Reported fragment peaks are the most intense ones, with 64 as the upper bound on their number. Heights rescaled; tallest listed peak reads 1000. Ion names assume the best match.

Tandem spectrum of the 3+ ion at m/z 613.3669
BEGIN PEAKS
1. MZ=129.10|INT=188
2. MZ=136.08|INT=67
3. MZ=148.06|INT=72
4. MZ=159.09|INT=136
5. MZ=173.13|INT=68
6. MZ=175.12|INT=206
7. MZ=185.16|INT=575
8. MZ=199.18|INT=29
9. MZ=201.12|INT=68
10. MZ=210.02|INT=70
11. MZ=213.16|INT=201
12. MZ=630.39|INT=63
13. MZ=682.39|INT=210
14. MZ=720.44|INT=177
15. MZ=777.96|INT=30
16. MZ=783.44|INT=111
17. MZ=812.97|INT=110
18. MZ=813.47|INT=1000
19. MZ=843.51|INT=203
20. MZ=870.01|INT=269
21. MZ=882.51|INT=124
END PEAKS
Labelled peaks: {"175.12": "y1+", "185.16": "a2+", "213.16": "b2+", "630.39": "y5+", "720.44": "y13++", "777.96": "y14++", "783.44": "b7+", "813.47": "y15++", "843.51": "y8+", "870.01": "y16++", "882.51": "b8+"}
Best candidate: VLADDRLVIGGVN[Deamidated]LVKR
Match probability: 0.90
Mods: deamidation on N13; Chemical formula: C81H144N24O24; Calculated monoisotopic mass: 1837.0785 Da; Mass error: +0.2 ppm; Matched intensity: 74%; Cleavages seen: 9 of 16; Protein's organism: Pseudomonas putida; Observed mass: 1837.079 Da

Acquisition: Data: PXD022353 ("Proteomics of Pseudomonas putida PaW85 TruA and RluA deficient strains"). Material from Pseudomonas putida KT2440 was analysed. Experimental condition: strain: PaW85 (KT2440 isogenic); material: whole cells; genotype: truA deletion; medium: M9 glucose + casamino acids; time: mid-log phase. Proteolysis: trypsin. MS instrument: LTQ Orbitrap XL.